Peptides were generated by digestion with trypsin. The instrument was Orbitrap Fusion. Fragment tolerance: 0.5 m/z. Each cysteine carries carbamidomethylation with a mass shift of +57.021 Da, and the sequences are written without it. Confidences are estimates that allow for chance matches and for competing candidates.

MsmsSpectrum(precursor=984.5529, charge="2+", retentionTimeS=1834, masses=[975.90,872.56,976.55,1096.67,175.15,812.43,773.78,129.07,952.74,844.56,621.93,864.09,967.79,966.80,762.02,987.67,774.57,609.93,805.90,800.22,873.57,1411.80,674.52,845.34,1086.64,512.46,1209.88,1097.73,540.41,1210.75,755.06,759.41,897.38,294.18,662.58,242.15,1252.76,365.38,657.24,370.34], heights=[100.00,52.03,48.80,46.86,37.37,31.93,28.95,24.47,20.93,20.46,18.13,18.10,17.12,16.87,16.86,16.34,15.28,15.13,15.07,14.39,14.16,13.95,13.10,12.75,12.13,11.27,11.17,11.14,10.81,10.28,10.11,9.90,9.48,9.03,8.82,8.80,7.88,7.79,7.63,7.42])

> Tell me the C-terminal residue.
Arginine (R).

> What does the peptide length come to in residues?
Number of residues: 19.

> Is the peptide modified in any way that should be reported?
Modifications to report: none.

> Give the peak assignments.
175.15: y1
242.15: b2
370.34: b3
512.46: a5
540.41: b5
621.93: y12 2+
657.24: y7-NH3
674.52: y7
762.02: b15 2+
800.22: y16 2+
864.09: y17 2+
872.56: y9
873.57: y9 isotope
975.90: parent-H2O 2+
987.67: y10
1086.64: y11
1096.67: b10
1097.73: b10 isotope
1411.80: y14-NH3

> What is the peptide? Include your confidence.
LKQAVGERVDVVGGNVATR
Confidence in the match: confident, 99%

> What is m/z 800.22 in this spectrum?
The annotation at m/z 800.22 is y16 2+, which stands for the last 16 residues (AVGERVDVVGGNVATR), charge 2+.

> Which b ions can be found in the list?
b2, b3, b5, b10 and b15.

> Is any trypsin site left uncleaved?
2, after K2 and R8.